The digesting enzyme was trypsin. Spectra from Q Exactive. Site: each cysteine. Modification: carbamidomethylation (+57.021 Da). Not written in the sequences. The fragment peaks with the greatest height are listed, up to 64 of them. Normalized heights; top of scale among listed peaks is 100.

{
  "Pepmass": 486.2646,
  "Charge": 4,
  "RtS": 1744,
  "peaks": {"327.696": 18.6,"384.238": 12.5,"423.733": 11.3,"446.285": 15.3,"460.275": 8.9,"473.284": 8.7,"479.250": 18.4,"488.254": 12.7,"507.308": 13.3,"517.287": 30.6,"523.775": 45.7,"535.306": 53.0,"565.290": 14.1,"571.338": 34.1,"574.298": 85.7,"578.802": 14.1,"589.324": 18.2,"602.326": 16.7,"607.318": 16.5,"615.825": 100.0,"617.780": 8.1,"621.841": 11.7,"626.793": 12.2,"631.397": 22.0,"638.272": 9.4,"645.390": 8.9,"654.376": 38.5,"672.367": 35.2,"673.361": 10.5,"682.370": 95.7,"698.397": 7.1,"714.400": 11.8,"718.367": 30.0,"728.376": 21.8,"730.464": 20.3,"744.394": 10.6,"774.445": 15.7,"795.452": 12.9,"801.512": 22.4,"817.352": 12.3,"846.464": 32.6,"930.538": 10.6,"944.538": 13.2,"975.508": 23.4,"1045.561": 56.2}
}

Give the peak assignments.
460.275: y4, 589.324: y5 +E, 718.367: y6 +E, 846.464: y7 +K, 423.733: y7++, 975.508: y8 +E, 488.254: y8++, 523.775: y9++ +A, 574.298: y10++ +T, 535.306: b5, 682.370: b6 +F, 795.452: b7 +L, 479.250: y8-H2O++, 565.290: y10-H2O++, 621.841: y11-H2O++, 517.287: b5-H2O, 507.308: a5, 654.376: a6

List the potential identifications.
PRPPSFLTAEKEEEIAK (0.99)

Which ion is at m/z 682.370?
That peak, m/z 682.370, is b6: the first 6 residues (PRPPSF), charge 1+.

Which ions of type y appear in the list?
y4, y5, y6, y7, y8, y9 and y10.

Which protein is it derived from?
Eukaryotic translation initiation factor 3 subunit B (TIF3B1, Q9C5Z1), residues 606 to 622 (shared; other genes: 2).